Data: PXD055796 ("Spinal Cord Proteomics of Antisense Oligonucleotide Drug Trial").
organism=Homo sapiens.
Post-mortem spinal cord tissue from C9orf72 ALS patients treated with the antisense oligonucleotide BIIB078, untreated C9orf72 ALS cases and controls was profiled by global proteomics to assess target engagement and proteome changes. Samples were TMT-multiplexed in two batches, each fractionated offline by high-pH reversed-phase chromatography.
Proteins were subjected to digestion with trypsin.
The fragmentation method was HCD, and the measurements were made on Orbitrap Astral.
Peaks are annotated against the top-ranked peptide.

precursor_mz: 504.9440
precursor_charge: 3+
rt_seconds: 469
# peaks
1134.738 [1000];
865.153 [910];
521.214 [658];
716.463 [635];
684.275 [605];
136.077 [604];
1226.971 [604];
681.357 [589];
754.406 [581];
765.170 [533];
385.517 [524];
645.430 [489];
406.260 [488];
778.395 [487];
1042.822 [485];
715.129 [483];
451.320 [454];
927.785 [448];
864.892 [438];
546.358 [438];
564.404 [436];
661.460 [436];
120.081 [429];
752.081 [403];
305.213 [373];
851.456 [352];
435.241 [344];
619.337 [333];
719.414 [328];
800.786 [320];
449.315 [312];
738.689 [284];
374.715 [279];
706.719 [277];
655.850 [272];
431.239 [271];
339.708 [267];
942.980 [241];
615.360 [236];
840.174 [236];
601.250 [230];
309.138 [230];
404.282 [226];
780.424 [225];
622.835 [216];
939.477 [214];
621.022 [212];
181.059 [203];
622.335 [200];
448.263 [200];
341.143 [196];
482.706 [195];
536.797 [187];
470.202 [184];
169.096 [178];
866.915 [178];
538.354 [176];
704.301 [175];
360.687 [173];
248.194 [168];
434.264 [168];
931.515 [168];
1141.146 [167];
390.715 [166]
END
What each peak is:
136.08,Imm-Y
305.21,tag ion
521.21,y4
546.36,b3
645.43,b4
684.28,y5
716.46,b5
Peptide: [TMTpro]-LGAVALYAC[Carbamidomethyl]DR
Match confidence: near certain, 99%
Modified residues: a TMTpro tag on the N-terminus and carbamidomethylation on C9
Elemental formula: C60[13C]7H110N16[15N]2O19S
Mass error: +0.7 ppm
Cleavages seen: 5 of 10
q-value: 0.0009
Source protein: Sushi, nidogen and EGF-like domain-containing protein 1 (SNED1, Q8TER0)
Precursor neutral mass: 1511.810 Da
Stretches of unproven order: L1-A3, A8-R11